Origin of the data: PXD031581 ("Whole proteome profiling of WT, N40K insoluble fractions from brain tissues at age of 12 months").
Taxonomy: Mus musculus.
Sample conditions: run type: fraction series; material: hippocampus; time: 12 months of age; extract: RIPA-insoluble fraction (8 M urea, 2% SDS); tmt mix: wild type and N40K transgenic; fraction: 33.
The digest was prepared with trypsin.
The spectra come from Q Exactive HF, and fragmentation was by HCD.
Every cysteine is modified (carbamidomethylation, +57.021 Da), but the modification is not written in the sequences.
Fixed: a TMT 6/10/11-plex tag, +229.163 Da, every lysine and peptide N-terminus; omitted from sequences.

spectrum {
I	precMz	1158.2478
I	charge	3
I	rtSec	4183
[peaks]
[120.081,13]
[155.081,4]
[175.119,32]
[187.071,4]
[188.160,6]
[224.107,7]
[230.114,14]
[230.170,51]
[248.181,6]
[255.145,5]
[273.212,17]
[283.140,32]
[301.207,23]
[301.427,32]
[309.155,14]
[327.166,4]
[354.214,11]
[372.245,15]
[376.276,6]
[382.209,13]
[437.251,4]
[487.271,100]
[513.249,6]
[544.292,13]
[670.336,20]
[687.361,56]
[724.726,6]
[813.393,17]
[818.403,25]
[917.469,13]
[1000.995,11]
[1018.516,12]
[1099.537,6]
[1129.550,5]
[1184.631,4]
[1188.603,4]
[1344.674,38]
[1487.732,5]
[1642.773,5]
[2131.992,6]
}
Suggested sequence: AADGPGDRFIIGESQAGEQPTQTVMPGQVMR - fairly high, 90%
Modifications: only the fixed ones
Monoisotopic mass: 3471.7078 Da
Precursor mass error: +4.0 ppm
Share of listed intensity explained: 84%
Bonds covered: 12 of 30
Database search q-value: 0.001
Peak assignments: b3 = 487.271, y6 = 687.361, intact tag = 230.170, y12 = 1344.674, int(PGQ) = 283.140, y1 = 175.119, y7 = 818.403, b1 = 301.207, y6-NH3 = 670.336, a1 = 273.212, b7 = 813.393, b2 = 372.245, int(TQ) = 230.114, int(QPT-H2O) = 309.155, y8 = 917.469, b4 = 544.292, int(PGQV) = 382.209, F immonium = 120.081, y9 = 1018.516, b18 2+ = 1000.995, int(PGQVM) = 513.249, b9-NH3 = 1099.537, y10-NH3 = 1129.550, int(AD) = 187.071, int(QPT) = 327.166, int(GP) = 155.081